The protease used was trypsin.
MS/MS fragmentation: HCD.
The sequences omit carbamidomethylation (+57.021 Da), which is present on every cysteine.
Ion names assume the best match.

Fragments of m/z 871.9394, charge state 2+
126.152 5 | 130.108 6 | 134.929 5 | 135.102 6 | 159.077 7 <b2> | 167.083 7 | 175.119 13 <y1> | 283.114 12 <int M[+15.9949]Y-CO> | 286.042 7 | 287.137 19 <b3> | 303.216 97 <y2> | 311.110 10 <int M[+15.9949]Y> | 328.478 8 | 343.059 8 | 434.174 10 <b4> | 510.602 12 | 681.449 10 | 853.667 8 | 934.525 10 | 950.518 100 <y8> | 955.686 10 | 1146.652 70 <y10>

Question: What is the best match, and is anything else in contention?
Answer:
1. TGQM[+15.9949]YPVPANHLDKR [very high]

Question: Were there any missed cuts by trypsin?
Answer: Yes, 1: after K14.